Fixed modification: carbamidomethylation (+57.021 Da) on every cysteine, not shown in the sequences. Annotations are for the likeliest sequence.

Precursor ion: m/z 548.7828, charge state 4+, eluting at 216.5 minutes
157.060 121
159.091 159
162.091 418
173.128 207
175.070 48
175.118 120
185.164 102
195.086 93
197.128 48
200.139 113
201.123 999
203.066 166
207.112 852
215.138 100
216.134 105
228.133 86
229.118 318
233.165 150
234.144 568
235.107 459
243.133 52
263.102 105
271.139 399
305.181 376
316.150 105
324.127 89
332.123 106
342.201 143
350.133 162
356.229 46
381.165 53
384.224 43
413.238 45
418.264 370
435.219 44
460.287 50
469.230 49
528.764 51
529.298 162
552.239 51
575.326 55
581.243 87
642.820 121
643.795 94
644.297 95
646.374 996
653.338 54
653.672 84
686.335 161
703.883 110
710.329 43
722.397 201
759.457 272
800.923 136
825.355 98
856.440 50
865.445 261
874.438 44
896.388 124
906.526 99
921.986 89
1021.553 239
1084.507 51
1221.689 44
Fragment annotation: y2 234.144; y3 305.181; y4 418.264; y6 646.374; y7 759.457; y8 906.526; y9 1021.553; y10++ 575.326; y12++ 703.883; y14++ 800.923; y15++ 865.445; y16++ 921.986; y17+++ 653.338; b2 235.107; b3 350.133; b11++ 643.795; y2-H2O 216.134; y4-NH3++ 201.123; y5-H2O 529.298; y15-H2O++ 856.440; b3-H2O 332.123; a2 207.112; int. SD-CO 175.070; int. GH 195.086; int. AK 200.139; int. SD 203.066; int. IE-CO 215.138; int. DI 229.118; int. IE 243.133; int. DF 263.102; int. SDI 316.150; int. EGH 324.127; int. IVE 342.201; int. GHW 381.165; int. VELA 413.238; immonium W 159.091; b11++ isotope 644.297; y17+++ isotope 653.672
Ranking:
1) FSDIEGHWAKDFIVELASK (confidence 99%)
Modifications: none | Elemental formula: C102H150N24O30 | Monoisotopic mass: 2191.0950 Da | Matched intensity: 74% | Bonds covered: 13 of 18 | Measured neutral mass: 2191.102 Da

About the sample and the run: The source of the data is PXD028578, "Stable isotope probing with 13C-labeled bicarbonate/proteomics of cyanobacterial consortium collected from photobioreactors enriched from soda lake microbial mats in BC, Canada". Organism: Phormidium sp. OSCR. Stable isotope probing with 13C-bicarbonate combined with metaproteomics was used to follow carbon transfer from the cyanobacterium Candidatus Phormidium alkaliphilum to heterotrophic members of an alkaliphilic soda-lake consortium. Cultures from a stirred photobioreactor received 2% 13C bicarbonate under a 16:8 h light:dark cycle. Samples were taken initially and at the end of each day and night over two days. The sample: material: cell pellet; treatment: 13C-bicarbonate (2% 13C); setting: stirred photobioreactor, 16:8 h light:dark. Enzymatic digestion was performed using trypsin. The mass spectrometer used was Q Exactive, with HCD as the fragmentation method.